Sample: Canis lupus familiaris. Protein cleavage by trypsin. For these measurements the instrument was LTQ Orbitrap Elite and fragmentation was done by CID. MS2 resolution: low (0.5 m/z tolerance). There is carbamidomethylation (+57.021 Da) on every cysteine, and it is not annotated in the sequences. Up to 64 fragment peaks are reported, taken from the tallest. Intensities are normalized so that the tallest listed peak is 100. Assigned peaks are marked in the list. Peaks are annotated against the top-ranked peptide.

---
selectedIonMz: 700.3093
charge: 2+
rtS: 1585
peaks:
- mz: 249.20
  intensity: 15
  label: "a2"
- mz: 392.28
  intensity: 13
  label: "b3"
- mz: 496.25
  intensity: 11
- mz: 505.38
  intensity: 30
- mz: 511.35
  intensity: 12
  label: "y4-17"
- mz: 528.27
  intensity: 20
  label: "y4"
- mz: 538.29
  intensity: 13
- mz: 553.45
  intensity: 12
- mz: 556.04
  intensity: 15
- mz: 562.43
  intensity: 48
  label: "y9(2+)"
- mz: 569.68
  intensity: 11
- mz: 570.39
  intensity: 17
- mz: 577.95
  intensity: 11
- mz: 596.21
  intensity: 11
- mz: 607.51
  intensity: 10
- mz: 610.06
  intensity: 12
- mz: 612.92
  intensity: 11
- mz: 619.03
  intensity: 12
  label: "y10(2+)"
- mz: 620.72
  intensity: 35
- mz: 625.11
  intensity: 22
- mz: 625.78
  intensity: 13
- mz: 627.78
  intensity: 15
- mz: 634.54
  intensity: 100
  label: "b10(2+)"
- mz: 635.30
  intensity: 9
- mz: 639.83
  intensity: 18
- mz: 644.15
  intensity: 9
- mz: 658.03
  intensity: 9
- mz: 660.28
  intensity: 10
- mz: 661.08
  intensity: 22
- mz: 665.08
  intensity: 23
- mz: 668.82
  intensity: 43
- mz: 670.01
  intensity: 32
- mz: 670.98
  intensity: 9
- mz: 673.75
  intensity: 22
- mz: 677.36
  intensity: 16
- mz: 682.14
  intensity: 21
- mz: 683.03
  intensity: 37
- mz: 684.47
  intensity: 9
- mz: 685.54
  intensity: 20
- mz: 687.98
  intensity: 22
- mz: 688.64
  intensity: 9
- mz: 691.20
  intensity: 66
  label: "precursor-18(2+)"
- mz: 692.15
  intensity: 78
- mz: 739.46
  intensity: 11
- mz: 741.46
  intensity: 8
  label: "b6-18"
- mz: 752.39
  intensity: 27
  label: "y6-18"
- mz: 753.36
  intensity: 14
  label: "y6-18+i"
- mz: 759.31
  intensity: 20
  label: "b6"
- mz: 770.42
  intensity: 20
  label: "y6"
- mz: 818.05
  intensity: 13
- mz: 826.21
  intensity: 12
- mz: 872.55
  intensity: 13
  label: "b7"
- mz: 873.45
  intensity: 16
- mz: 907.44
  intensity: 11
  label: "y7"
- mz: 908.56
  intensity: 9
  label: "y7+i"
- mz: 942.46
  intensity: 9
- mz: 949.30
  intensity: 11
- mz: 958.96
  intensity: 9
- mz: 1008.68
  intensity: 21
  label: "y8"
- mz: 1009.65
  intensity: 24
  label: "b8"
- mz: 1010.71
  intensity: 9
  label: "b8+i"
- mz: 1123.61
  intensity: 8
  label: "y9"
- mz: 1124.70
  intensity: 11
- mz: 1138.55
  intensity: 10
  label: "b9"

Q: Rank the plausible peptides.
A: YIDTHELHEEN, firm